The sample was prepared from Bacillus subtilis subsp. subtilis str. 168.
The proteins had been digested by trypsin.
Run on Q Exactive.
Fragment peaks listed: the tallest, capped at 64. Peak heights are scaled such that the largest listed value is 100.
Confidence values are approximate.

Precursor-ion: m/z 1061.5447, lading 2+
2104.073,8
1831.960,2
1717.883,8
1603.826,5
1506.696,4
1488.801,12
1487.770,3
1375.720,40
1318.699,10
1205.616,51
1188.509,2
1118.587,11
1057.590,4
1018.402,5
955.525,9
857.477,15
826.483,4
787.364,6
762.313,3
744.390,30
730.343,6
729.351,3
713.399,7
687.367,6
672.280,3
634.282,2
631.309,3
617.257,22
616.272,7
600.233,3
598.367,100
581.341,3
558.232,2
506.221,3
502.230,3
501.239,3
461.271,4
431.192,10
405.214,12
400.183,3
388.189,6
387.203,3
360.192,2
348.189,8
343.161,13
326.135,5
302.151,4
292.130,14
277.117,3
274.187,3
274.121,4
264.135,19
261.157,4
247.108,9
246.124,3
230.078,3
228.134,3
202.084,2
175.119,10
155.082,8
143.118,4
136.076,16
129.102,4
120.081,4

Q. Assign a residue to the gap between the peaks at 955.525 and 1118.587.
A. It works out to 163.062, which fits tyrosine (Y) (residue mass 163.063).

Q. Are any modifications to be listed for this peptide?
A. No, none.

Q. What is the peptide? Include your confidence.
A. QYLNDLGISYEIDPNLVR
Estimated probability: 99%

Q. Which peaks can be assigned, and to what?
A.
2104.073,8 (unknown)
1831.960,2 (unknown)
1717.883,8 (y15)
1603.826,5 (y14)
1506.696,4 (b13-H2O)
1488.801,12 (y13)
1487.770,3 (unknown)
1375.720,40 (y12)
1318.699,10 (y11)
1205.616,51 (y10)
1188.509,2 (unknown)
1118.587,11 (y9)
1057.590,4 (unknown)
1018.402,5 (unknown)
955.525,9 (y8)
857.477,15 (unknown)
826.483,4 (y7)
787.364,6 (b7-NH3)
762.313,3 (unknown)
744.390,30 (unknown)
730.343,6 (b6-NH3)
729.351,3 (b6-H2O)
713.399,7 (y6)
687.367,6 (unknown)
672.280,3 (unknown)
634.282,2 (b5)
631.309,3 (unknown)
617.257,22 (b5-NH3)
616.272,7 (b5-H2O)
600.233,3 (unknown)
598.367,100 (y5)
581.341,3 (y5-NH3)
558.232,2 (unknown)
506.221,3 (internal-YLND)
502.230,3 (b4-NH3)
501.239,3 (b4-H2O)
461.271,4 (unknown)
431.192,10 (unknown)
405.214,12 (b3)
400.183,3 (internal-NDLG)
388.189,6 (b3-NH3)
387.203,3 (b3-H2O)
360.192,2 (unknown)
348.189,8 (unknown)
343.161,13 (internal-LND)
326.135,5 (unknown)
302.151,4 (unknown)
292.130,14 (b2)
277.117,3 (unknown)
274.187,3 (y2)
274.121,4 (b2-H2O)
264.135,19 (a2)
261.157,4 (unknown)
247.108,9 (unknown)
246.124,3 (unknown)
230.078,3 (internal-ND)
228.134,3 (internal-LN)
202.084,2 (internal-ND-CO)
175.119,10 (y1)
155.082,8 (unknown)
143.118,4 (unknown)
136.076,16 (immonium Y)
129.102,4 (unknown)
120.081,4 (unknown)

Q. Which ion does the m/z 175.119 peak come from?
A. m/z 175.119 is identified as y1, representing the last residue (R), charge 1+.